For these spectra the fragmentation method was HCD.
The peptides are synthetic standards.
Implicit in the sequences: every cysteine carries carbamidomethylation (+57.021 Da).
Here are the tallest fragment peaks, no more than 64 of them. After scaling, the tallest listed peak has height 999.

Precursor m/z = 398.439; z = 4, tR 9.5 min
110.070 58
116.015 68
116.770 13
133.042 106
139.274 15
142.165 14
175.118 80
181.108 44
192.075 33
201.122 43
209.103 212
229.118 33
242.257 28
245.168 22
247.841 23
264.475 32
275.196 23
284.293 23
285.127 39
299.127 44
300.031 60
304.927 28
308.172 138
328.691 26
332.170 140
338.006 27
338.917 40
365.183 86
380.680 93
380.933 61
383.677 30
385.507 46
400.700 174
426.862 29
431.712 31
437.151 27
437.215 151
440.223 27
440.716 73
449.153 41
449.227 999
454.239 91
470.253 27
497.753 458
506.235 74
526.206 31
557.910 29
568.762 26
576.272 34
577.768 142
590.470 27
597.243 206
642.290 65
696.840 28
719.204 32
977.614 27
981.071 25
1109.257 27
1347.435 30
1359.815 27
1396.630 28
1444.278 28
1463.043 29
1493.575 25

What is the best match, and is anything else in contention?
AHVECPPAHTCRR [0.99]

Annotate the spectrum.
y(1)+ at 175.118 | y(5)++ at 365.183 | y(6)++ at 400.700 | y(7)++ at 449.227 | y(8)++ at 497.753 | y(8)+++ at 332.170 | y(9)++ at 577.768 | y(10)++ at 642.290 | y(12)++++ at 380.680 | b(2)+ at 209.103 | b(3)+ at 308.172 | b(4)+ at 437.215 | b(5)+ at 597.243 | b(5)++ at 299.127 | y(7)-H2O++ at 440.223 | y(7)-NH3++ at 440.716 | y(9)-H2O++ at 568.762 | a(2)+ at 181.108 | VE-CO internal at 201.122 | VE internal at 229.118 | HVEC internal at 526.206 | imm(H) at 110.070 | imm(C(cam)) at 133.042 | y(12)++++ iso1 at 380.933